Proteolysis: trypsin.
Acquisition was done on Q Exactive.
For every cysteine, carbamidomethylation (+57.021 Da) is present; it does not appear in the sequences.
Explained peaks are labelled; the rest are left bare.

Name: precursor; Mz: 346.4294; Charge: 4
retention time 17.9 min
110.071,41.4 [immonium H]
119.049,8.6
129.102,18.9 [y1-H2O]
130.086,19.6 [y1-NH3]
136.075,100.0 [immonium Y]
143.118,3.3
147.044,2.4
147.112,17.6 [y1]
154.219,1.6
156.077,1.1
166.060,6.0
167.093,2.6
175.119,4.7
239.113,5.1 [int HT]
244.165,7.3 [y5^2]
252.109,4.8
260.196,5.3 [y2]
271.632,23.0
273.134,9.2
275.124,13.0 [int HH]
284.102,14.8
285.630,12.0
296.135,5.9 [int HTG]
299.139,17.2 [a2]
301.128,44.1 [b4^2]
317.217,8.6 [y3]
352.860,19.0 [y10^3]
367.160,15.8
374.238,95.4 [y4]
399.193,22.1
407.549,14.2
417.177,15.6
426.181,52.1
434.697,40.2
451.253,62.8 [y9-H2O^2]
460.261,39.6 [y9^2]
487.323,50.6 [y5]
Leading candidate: YYHHTGHIGGIK
How sure: 99%
Monoisotopic mass: 1381.6891 Da; Precursor error: -0.5 ppm; Bond coverage: 8 of 11; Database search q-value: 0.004; Termini: one end was not made by the enzyme